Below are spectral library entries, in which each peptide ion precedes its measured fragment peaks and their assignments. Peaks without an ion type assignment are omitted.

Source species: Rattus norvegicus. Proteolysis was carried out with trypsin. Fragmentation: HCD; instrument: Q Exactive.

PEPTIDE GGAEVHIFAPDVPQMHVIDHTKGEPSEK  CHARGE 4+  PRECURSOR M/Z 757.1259
147.112[24] <y1>
213.087[55] <internal-PD>
223.156[14] <internal-HI-28>
226.118[29] <internal-PQ>
251.151[13] <internal-HI>
258.145[11] <y2-18>
261.159[11] <internal-IF>
312.156[15] <internal-PDV>
315.130[15] <b4>
460.241[48] <y4>
506.756[12] <y9^2>
551.256[40] <b6>
611.636[37] <y16^3>
636.348[19] <a7>
646.305[30] <y6>
664.340[62] <b7>
715.352[11] <y19^3>
738.877[15] <y13^2>
774.397[25] <y7>
804.394[20] <y14^2>
811.407[43] <b8>
875.439[13] <y8>
882.446[100] <b9>
884.439[15] <b17-18^2>
907.947[11] <y16-18^2>
916.952[61] <y16^2>
1012.502[19] <y9>
1094.525[94] <b11>
1127.524[12] <y10>
1193.594[50] <b12>
1240.613[18] <y11>
Assignment confidence: 0.99

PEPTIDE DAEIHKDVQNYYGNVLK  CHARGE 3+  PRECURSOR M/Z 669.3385
147.113[54] <y1>
159.077[95] <a2>
187.072[100] <b2>
260.198[39] <y2>
316.113[69] <b3>
335.135[16] <internal-YGN>
530.330[50] <y5>
566.258[17] <b5>
693.393[90] <y6>
789.409[22] <y13^2>
809.380[17] <b7>
824.377[12] <b14^2>
856.458[48] <y7>
970.497[47] <y8>
1036.500[14] <b9>
Assignment confidence: 0.99

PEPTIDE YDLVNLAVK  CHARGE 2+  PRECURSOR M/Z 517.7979
147.113[90] <y1>
246.180[44] <y2>
251.102[82] <a2>
279.097[100] <b2>
299.171[39] <internal-NLA>
317.218[37] <y3>
398.238[30] <internal-VNLA>
544.344[84] <y5>
643.410[62] <y6>
756.500[74] <y7>
871.524[63] <y8>
Assignment confidence: 0.99

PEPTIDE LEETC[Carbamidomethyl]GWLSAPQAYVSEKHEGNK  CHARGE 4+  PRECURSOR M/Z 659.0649
147.113[45] <y1>
159.092[100] <imm. W>
183.113[22] <internal-LS-18>
201.124[24] <internal-LS>
215.139[89] <a2>
226.119[62] <internal-PQ>
243.134[59] <b2>
297.155[41] <internal-APQ>
318.178[19] <y3>
404.139[25] <internal-C[Carbamidomethyl]GW>
447.221[20] <y4>
496.246[20] <y13^3>
584.279[25] <y5>
743.868[92] <y13^2>
779.387[20] <y14^2>
822.902[34] <y15^2>
876.350[42] <b7>
928.446[47] <y8>
1027.513[37] <y9>
1190.566[32] <y10>
1261.613[50] <y11>
Assignment confidence: 0.99

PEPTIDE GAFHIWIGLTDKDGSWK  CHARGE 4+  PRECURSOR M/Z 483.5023
147.113[62] <y1>
159.092[100] <imm. W>
333.193[26] <y2>
356.170[18] <internal-AFH>
398.218[44] <internal-FHI>
413.194[34] <b4>
468.725[31] <y8^2>
477.245[50] <y4>
526.275[60] <b5>
553.777[24] <y10^2>
584.296[19] <internal-FHIW>
592.268[46] <y5>
684.357[23] <a6>
712.354[54] <b6>
720.369[43] <y6>
835.391[38] <y7>
936.439[70] <y8>
1106.544[31] <y10>
Assignment confidence: 0.99